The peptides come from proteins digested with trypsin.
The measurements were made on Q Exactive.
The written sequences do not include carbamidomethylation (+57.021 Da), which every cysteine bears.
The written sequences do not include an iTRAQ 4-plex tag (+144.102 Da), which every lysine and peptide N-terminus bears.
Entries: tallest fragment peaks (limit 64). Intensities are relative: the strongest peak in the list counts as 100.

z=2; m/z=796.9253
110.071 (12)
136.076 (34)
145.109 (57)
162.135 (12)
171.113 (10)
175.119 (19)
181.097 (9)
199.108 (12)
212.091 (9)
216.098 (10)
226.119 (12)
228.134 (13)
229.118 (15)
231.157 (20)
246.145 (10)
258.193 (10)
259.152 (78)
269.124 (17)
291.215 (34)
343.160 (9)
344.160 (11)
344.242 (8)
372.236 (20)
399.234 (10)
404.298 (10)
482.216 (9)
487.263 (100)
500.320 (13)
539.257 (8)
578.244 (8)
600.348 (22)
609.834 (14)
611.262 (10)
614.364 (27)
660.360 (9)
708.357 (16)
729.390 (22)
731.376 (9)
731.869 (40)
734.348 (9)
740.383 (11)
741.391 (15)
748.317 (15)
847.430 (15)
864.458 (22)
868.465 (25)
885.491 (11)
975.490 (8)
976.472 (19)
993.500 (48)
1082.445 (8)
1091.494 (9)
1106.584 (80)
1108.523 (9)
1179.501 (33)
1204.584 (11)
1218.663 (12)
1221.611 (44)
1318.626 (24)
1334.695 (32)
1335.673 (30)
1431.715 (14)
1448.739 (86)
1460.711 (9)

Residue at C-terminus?
Leucine or isoleucine, i.e. L/I.

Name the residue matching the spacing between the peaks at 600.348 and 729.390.
The spacing of 129.042 matches glutamate (E), whose residue mass is 129.043.

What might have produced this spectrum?
1. NLDIERPTYTNL (very high)

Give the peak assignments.
b3	487.263
y9	1106.584
b1	259.152
tag ion	145.109
y8	993.500
y10	1221.611
Y immonium	136.076
y11	1334.695
b6-NH3	868.465
b4	600.348
b5	729.390
y7	864.458
b2	372.236
a1	231.157
y8-NH3	976.472
y6	708.357
y7-NH3	847.430
y2-NH3	229.118
y2-H2O	228.134
int(PT)	199.108
y10-NH3	1204.584
b6	885.491
int(PT-CO)	171.113
y2	246.145
int(IER)	399.234
int(TN)	216.098
b11 2+	731.376
int(PT-H2O)	181.097
y8-H2O	975.490
a2	344.242

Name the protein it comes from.
Tubulin alpha-1A chain (Tuba1a, P68369), residues 216 to 227 (not unique: other genes encoding it, 7).